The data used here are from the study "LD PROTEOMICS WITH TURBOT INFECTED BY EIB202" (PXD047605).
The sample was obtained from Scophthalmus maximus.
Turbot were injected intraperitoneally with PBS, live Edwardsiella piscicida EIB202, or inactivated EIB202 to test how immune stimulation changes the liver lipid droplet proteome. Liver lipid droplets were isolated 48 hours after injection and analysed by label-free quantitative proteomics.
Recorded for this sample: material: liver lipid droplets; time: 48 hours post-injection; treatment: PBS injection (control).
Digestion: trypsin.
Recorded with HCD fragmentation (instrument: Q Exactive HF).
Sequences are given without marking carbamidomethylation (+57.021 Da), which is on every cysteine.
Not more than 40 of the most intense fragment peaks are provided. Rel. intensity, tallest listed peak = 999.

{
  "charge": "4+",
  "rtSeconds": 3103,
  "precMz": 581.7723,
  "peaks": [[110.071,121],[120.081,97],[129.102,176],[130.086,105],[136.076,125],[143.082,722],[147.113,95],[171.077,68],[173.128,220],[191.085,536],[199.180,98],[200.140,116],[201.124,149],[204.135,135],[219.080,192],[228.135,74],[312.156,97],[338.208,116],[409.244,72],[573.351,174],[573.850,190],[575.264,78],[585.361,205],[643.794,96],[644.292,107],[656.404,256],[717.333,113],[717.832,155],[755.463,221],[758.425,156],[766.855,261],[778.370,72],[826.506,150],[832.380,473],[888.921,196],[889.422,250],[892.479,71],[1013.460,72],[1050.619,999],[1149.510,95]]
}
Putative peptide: SMESLIMVFHHYASEDKDGK (confidence 0.99)
Mods: none
Chemical formula: C101H154N26O33S2
Theoretical neutral mass: 2323.0613 Da
Bonds covered: 10 of 19
Observed mass: 2323.060 Da
What each peak is: 191.085 is a2, 832.380 is y14++, 766.855 is y13++, 889.422 is y15++ isotope, 888.921 is y15++, 219.080 is b2, 129.102 is y1-H2O, 717.832 is y12++ isotope, 204.135 is y2, 136.076 is imm. Y, 110.071 is imm. H, 717.333 is y12++, 644.292 is y11++ isotope, 130.086 is y1-NH3, 120.081 is imm. F, 643.794 is y11++, 147.113 is y1, 1149.510 is y10, 575.264 is y10++, 778.370 is y7